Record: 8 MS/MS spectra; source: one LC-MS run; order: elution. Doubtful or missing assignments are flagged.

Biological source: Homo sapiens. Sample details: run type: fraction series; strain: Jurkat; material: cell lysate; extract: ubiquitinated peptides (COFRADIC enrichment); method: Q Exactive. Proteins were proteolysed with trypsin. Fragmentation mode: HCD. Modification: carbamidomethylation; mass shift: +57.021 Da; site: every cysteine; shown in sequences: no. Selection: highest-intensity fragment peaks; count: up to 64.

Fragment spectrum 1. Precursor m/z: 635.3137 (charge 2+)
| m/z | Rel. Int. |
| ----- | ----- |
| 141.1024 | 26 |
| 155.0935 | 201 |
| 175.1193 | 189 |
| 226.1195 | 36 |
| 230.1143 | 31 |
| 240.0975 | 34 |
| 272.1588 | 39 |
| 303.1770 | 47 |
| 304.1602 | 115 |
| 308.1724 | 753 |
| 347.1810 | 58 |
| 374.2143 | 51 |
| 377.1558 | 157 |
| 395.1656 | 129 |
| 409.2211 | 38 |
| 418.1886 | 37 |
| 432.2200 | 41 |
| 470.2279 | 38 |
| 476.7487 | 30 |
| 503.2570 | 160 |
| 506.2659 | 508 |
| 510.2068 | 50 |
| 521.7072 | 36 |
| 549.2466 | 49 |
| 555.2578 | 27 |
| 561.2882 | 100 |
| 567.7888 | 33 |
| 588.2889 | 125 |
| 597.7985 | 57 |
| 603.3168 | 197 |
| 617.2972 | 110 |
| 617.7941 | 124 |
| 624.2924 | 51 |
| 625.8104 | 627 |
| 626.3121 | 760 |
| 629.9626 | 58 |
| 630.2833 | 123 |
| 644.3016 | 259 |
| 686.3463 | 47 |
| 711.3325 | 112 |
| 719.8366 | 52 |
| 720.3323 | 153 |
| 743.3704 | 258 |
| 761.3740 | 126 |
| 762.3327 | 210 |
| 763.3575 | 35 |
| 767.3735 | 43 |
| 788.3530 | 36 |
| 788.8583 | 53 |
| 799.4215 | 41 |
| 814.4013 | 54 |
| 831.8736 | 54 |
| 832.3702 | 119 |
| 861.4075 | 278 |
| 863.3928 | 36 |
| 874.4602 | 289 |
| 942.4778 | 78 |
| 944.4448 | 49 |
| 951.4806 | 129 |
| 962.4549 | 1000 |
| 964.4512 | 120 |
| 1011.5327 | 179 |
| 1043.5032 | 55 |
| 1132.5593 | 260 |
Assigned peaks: 175.1193 y_1+; 303.1770 y_2+; 308.1724 b_2+; 374.2143 y_3+; 409.2211 b_3+; 503.2570 y_4+; 626.3121 parent-H2O++; 762.3327 y_7+; 767.3735 b_7+; 861.4075 y_8+; 944.4448 y_9-H2O+; 962.4549 y_9+
Proposed peptides:
* (+42.01)-HKTVGSDEAQR - very likely, 85%
* HK(+42.01)TVGSDEAQR - long shot, 15%
Elemental formula: C51H84N18O20
Error: +1.5 ppm
Protein: Succinate dehydrogenase assembly factor 3, mitochondrial (SDHAF3, Q9NRP4)
Taxon: Homo sapiens
Residues the ladder does not order: H1-K2, G5-D7

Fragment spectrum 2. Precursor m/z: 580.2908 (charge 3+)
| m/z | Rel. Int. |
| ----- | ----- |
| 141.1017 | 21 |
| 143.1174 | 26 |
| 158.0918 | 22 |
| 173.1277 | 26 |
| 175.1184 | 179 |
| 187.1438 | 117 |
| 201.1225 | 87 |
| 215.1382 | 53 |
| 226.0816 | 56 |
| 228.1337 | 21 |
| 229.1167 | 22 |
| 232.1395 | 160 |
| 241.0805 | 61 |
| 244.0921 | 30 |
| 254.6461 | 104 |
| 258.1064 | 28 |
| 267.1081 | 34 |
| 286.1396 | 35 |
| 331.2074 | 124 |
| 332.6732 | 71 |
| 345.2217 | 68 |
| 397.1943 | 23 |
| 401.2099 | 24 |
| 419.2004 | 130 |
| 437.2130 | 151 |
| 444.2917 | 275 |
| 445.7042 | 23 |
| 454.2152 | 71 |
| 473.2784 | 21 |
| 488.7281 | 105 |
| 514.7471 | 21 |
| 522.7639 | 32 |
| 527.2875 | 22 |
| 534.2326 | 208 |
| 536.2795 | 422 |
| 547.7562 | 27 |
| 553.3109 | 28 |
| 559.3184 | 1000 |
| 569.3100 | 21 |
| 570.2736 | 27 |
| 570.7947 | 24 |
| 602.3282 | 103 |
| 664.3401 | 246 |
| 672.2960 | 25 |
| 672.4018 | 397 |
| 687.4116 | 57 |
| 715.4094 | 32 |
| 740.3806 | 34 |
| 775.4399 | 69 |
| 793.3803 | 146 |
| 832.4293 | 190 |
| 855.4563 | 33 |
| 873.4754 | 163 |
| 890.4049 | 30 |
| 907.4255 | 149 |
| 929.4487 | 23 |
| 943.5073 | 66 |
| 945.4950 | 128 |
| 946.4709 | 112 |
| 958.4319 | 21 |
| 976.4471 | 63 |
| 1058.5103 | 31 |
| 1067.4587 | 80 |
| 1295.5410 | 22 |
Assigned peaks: 158.0918 y_1-NH3+; 175.1184 y_1+; 201.1225 ID-CO internal; 226.0816 EN-H2O internal; 228.1337 VQ internal; 229.1167 ID internal; 232.1395 y_2+; 244.0921 EN internal; 258.1064 QE internal; 331.2074 y_3+; 332.6732 b_5++; 397.1943 b_6++; 419.2004 b_3-H2O+; 437.2130 b_3+; 444.2917 y_4+; 445.7042 b_7-NH3++; 454.2152 b_7++; 534.2326 b_8++; 536.2795 b_4+; 559.3184 y_5+; 664.3401 b_5+; 672.4018 y_6+; 793.3803 b_6+; 832.4293 y_7+; 890.4049 b_7-NH3+; 907.4255 b_7+; 929.4487 y_8-NH3+; 946.4709 y_8+; 1067.4587 b_8+
Proposed peptides:
* (+42.01)-HEKVQENCIDLVGR - toss-up, 50%
* HEK(+42.01)VQENCIDLVGR - toss-up, 45%
Protein: Splicing factor 3B subunit 1 (SF3B1, O75533)
Taxon: Homo sapiens

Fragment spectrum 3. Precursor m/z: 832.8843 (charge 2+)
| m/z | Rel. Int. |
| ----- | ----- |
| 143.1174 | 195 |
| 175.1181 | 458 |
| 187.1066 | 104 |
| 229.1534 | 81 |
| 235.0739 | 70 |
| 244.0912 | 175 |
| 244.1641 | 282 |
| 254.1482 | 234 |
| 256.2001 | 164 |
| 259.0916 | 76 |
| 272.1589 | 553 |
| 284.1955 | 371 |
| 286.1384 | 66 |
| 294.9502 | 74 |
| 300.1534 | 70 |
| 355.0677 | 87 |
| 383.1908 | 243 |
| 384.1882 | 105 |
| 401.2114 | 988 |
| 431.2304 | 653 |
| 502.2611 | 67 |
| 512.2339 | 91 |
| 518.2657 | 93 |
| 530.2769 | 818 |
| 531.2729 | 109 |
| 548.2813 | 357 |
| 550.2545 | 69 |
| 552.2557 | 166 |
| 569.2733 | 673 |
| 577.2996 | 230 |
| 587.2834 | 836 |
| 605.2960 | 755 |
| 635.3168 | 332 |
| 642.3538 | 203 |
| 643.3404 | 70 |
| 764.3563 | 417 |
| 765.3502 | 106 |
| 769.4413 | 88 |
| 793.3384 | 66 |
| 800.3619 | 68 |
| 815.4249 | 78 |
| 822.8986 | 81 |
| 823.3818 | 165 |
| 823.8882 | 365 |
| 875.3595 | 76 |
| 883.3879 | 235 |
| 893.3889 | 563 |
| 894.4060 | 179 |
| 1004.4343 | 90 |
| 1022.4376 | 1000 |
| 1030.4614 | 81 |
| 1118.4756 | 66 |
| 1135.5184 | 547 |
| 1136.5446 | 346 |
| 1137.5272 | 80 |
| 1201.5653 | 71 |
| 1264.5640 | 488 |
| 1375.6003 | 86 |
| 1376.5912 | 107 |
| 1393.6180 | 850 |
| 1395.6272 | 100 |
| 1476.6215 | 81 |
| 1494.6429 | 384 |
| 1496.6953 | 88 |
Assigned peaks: 143.1174 a_1+; 175.1181 y_1+; 244.1641 a_2+; 254.1482 b_2-H2O+; 259.0916 EE internal; 272.1589 b_2+; 383.1908 b_3-H2O+; 384.1882 y_3-NH3+; 401.2114 y_3+; 512.2339 b_4-H2O+; 530.2769 y_4-H2O+; 548.2813 y_4+; 635.3168 y_5+; 643.3404 b_5+; 764.3563 y_6+; 823.8882 parent-H2O++; 883.3879 b_7-H2O+; 893.3889 y_7+; 1004.4343 y_8-H2O+; 1022.4376 y_8+; 1030.4614 b_8+; 1135.5184 y_9+; 1264.5640 b_10+; 1375.6003 y_11-H2O+; 1376.5912 y_11-NH3+; 1393.6180 y_11+; 1476.6215 y_12-H2O+; 1494.6429 y_12+
Proposed peptides:
* (+42.01)-KTEELEEESFPER - near certain, 99%
Elemental formula: C71H109N17O29
Error: -2.2 ppm
Protein: Thyroid hormone receptor-associated protein 3 (THRAP3, Q9Y2W1)
Taxon: Homo sapiens
Residues the ladder does not order: P11-E12

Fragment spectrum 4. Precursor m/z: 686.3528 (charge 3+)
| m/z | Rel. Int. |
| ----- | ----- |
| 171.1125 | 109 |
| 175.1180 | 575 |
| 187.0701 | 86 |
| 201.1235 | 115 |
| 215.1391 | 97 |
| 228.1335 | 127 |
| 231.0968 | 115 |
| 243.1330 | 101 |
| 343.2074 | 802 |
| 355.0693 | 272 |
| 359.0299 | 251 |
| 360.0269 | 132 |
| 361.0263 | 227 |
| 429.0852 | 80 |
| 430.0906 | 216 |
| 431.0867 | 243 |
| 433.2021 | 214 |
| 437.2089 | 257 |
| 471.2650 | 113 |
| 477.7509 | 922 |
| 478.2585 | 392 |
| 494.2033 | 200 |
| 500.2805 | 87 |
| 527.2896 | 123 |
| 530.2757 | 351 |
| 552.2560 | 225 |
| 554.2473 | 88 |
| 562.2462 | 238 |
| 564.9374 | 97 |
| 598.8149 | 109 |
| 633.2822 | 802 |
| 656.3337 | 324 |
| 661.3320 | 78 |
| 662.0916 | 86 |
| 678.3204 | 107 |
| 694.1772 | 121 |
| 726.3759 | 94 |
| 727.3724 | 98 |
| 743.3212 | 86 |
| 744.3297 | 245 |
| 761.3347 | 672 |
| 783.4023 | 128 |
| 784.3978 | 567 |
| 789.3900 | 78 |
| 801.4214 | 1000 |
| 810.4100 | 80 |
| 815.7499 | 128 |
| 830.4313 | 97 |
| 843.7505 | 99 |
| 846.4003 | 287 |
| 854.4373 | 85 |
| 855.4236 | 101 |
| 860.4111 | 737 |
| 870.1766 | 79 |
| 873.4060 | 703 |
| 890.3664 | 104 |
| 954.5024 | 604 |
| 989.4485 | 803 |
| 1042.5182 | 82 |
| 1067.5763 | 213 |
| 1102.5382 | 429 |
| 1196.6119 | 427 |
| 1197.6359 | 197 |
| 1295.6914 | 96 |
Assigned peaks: 175.1180 y_1+; 433.2021 y_3+; 478.2585 b_7++; 527.2896 b_4+; 562.2462 y_4+; 633.2822 y_5+; 656.3337 b_5+; 743.3212 y_6-H2O+; 761.3347 y_6+; 784.3978 b_6+; 860.4111 y_7+; 989.4485 y_8+; 1102.5382 y_9+; 1197.6359 b_9+
Proposed peptides:
* RQEIEQK(+43.01)LEVQAEEER - very likely, 90%
Elemental formula: C84H141N27O33
Error: +8.8 ppm
Protein: Pinin (PNN, Q9H307)
Taxon: Homo sapiens
Residues the ladder does not order: R1-I4

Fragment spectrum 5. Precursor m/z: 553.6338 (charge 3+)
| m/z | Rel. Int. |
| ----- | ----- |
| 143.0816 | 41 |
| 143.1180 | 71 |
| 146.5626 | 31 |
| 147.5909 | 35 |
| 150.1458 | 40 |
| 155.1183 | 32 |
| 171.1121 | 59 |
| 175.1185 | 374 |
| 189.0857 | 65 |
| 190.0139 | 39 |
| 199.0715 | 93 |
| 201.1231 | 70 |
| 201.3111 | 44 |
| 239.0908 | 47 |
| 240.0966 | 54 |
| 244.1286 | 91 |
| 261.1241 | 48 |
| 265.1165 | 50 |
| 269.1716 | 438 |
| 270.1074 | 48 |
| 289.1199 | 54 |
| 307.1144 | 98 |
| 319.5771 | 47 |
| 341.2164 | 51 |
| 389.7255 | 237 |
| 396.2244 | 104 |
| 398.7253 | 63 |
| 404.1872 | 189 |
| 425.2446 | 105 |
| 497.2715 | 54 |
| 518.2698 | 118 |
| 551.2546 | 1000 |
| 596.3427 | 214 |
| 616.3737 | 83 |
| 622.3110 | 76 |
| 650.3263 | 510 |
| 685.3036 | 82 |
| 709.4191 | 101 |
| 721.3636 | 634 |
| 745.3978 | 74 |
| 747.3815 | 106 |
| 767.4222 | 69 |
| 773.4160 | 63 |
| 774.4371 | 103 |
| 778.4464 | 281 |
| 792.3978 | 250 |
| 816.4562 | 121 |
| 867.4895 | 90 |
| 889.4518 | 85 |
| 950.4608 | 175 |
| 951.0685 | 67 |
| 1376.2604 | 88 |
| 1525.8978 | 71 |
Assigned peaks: 143.0816 AA internal; 143.1180 AV-CO internal; 171.1121 AV internal; 175.1185 y_1+; 201.1231 LS internal; 389.7255 b_7-H2O++; 398.7253 b_7++; 404.1872 y_3+; 425.2446 b_8-H2O++; 551.2546 y_4+; 596.3427 b_5+; 650.3263 y_5+; 709.4191 b_6+; 721.3636 y_6+; 778.4464 b_7-H2O+; 792.3978 y_7+; 867.4895 b_8+; 950.4608 y_9+
Proposed peptides:
* (+42.01)-VPKQTLSAAAVFNDR - near certain, 99%
Elemental formula: C73H119N21O23
Error: +0.5 ppm
Protein: E3 ubiquitin-protein ligase RNF213 (RNF213, Q63HN8)
Taxon: Homo sapiens
Residues the ladder does not order: V1-T5, N13-D14

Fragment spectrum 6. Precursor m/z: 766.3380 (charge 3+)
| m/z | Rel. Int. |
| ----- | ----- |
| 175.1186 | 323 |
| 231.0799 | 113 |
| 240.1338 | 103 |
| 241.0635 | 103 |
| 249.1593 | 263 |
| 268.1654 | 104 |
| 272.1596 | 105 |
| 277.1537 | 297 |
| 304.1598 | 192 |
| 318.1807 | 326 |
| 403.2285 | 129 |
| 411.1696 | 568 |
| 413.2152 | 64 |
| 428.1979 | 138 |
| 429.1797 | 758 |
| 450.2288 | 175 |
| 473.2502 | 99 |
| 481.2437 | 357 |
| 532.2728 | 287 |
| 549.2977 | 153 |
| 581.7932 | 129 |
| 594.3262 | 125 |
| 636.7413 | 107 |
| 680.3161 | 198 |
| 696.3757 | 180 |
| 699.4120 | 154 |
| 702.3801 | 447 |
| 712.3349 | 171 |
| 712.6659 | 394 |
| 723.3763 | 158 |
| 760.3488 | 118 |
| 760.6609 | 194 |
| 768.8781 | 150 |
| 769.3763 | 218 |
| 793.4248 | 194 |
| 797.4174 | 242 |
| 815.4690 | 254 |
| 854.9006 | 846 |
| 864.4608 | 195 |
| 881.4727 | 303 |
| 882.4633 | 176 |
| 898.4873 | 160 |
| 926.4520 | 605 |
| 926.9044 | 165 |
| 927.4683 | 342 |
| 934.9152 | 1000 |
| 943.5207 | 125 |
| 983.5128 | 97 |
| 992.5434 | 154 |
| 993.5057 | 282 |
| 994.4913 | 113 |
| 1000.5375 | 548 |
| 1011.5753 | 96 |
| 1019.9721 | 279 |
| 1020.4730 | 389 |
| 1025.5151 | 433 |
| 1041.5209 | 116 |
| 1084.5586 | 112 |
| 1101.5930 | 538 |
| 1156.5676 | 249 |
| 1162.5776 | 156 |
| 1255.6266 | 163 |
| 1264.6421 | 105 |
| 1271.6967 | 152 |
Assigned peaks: 175.1186 y_1+; 450.2288 y_4+; 532.2728 y_5-NH3+; 549.2977 y_5+; 581.7932 y_10++; 636.7413 b_10++; 696.3757 y_6+; 712.3349 y_12++; 760.3488 parent-H2O+++; 760.6609 parent-NH3+++; 768.8781 y_13++; 769.3763 y_13++ 13C; 797.4174 y_7+; 854.9006 y_15++; 926.4520 y_8+; 934.9152 y_16++; 1025.5151 y_9+; 1162.5776 y_10+
Proposed peptides:
* (+43.01)-CPKCGDLCTHVETFVSSTR - likely, 80%
* CPK(+43.01)CGDLCTHVETFVSSTR - long shot, 20%
Protein: ATP-dependent clpX-like chaperone, mitochondrial (CLPX, O76031)
Taxon: Homo sapiens

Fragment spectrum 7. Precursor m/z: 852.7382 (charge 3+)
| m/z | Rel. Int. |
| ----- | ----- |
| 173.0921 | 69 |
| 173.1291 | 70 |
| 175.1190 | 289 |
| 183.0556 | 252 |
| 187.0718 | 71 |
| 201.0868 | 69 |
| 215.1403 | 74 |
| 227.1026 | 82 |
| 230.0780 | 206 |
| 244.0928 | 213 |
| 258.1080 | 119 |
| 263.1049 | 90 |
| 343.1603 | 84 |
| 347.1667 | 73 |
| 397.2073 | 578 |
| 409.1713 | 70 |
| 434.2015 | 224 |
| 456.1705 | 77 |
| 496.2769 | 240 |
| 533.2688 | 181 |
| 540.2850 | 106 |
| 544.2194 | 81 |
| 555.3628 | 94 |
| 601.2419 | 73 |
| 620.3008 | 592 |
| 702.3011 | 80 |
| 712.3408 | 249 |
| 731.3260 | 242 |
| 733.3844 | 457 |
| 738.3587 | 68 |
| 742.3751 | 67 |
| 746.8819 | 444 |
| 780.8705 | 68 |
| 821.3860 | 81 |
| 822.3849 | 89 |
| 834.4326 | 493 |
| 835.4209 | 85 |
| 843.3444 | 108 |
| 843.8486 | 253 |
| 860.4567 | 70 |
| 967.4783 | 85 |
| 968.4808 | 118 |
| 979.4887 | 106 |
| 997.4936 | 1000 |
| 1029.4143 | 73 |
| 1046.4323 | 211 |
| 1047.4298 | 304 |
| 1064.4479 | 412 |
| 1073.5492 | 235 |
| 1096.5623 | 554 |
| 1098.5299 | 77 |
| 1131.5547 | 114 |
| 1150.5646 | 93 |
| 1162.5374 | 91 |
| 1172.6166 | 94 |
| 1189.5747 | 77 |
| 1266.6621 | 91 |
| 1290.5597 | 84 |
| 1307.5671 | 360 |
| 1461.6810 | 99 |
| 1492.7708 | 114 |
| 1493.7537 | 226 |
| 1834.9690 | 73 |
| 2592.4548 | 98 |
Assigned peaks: 175.1190 y_1+; 215.1403 TL internal; 227.1026 PE internal; 347.1667 y_3+; 397.2073 PEK(+42.01) internal; 434.2015 y_4+; 496.2769 PEK(+42.01)V internal; 533.2688 y_5+; 544.2194 b_5+; 601.2419 b_6+; 620.3008 y_6+; 733.3844 y_7+; 746.8819 y_13++; 834.4326 y_8+; 979.4887 y_9-H2O+; 997.4936 y_9+; 1046.4323 b_10-H2O+; 1047.4298 b_10-NH3+; 1064.4479 b_10+; 1096.5623 y_10+; 1266.6621 y_11+; 1290.5597 b_12+; 1492.7708 y_13+
Proposed peptides:
* TPCNAGTFSQPEK(+42.01)VYTLSVSGDR - near certain, 99%
Elemental formula: C109H170N30O39S
Error: -1.3 ppm
Protein: Mitotic checkpoint protein BUB3 (BUB3, O43684)
Taxon: Homo sapiens
Residues the ladder does not order: T1-A5, T7-Q10, P11-E12, G21-D22

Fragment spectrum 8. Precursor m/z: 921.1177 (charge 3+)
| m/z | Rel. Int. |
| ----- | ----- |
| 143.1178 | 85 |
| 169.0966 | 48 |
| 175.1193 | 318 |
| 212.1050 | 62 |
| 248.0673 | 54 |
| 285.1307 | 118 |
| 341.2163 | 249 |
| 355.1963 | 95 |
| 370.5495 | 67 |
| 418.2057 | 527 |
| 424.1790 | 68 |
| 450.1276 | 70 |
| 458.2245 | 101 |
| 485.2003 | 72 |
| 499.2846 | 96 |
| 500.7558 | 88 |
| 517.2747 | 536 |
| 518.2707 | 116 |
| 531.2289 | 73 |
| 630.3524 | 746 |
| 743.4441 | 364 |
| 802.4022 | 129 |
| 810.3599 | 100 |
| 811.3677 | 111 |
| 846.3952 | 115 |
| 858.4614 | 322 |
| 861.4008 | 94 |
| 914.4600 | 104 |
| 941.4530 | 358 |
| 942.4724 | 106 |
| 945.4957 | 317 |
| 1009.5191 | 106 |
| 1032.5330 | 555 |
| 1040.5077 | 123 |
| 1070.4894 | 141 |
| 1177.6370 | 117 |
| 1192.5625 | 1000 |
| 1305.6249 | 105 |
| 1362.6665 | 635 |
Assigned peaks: 175.1193 y_1+; 212.1050 PN internal; 341.2163 LVQ internal; 418.2057 y_3+; 450.1276 CSSD internal; 485.2003 b_5+; 517.2747 y_4+; 630.3524 y_5+; 743.4441 y_6+; 810.3599 b_8-H2O+; 858.4614 y_7+; 941.4530 b_9+; 945.4957 y_8+; 1032.5330 y_9+; 1070.4894 b_10+; 1192.5625 y_10+; 1305.6249 y_11+; 1362.6665 y_12+
Proposed peptides:
* GSPNETELIESAK(+43.01)GICSSDILVQDR - very likely, 90%
* (+43.01)-GSPNETELIESAKGICSSDILVQDR - long shot, 10%
Elemental formula: C113H189N33O45S
Error: +2.8 ppm
Protein: E3 ubiquitin-protein ligase RNF213 (RNF213, Q63HN8)
Taxon: Homo sapiens
Residues the ladder does not order: G1-E5, T6-I9, S11-K13, Q23-D24